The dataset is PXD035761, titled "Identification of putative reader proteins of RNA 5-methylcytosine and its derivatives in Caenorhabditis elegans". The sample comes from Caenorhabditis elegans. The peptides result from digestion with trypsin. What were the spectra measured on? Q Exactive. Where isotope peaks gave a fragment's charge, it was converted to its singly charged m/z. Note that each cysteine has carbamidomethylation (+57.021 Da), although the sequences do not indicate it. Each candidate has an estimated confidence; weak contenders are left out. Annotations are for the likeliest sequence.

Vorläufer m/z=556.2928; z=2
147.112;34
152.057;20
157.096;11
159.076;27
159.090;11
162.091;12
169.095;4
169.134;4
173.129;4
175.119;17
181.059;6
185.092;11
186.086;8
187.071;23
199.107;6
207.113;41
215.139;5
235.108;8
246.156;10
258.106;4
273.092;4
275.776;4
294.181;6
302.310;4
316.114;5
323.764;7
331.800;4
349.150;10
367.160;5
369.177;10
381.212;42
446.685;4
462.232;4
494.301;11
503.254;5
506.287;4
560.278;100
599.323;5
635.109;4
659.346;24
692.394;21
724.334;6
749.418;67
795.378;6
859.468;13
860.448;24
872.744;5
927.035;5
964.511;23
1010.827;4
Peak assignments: 147.112: y1+, 294.181: y2+, 381.212: y3+, 494.301: y4+, 692.394: y6+, 749.418: y7+, 964.511: y9+, 235.108: b2+, 859.468: y8-H2O+, 860.448: y8-NH3+, 207.113: a2+, 186.086: internal-QG, 199.107: internal-PT, 215.139: internal-TL
Candidates:
* FSQGPTLSFK, 99%
PTMs: none | Chemical formula: C52H78N12O15 | Calculated mass: 1110.5710 Da | Bond coverage: 8 of 9 | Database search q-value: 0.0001 | Neutral mass: 1110.571 Da